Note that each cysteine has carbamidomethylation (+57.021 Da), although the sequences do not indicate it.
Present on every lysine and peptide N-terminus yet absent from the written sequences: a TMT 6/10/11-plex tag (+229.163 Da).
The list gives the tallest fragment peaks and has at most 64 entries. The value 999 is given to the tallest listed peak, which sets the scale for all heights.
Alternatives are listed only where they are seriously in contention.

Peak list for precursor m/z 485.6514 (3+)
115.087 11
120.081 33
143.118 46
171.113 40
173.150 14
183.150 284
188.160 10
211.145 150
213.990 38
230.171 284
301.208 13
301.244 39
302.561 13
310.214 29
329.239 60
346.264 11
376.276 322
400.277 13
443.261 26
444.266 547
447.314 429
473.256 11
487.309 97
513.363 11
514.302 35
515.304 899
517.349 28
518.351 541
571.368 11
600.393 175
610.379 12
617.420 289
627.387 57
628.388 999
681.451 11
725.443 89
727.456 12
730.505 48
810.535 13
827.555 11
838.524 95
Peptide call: VDAIPIVAAK
Conf.: 99%
Other contenders: none
Mods: only the fixed ones
Molecular formula: C62[13C]8H121N13[15N]2O17
Explained intensity: 94%
Protein match: Nebulin (Neb, A0A571BF58)
Position in protein: 3255-3264
Taxon: Mus musculus
Order not fixed by the main ion series: none
What each peak is:
ion	m/z
y1	376.276
y2	447.314
y3	518.351
y4	617.420
y5	730.505
y6	827.555
b1	329.239
b2	444.266
b3	515.304
b4	628.388
b5	725.443
b6	838.524
y4-NH3	600.393
y6-NH3	810.535
b4-H2O	610.379
a1	301.244
a3	487.309
VA-CO internal	143.118
VA internal	171.113
IP-CO internal	183.150
IP internal	211.145
PIV internal	310.214
tag ion	230.171

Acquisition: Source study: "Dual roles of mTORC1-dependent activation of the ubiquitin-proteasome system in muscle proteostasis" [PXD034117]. The sample derives from Mus musculus. Sample details: material: skeletal muscle. Protease used: trypsin. The peptides were measured on Q Exactive HF.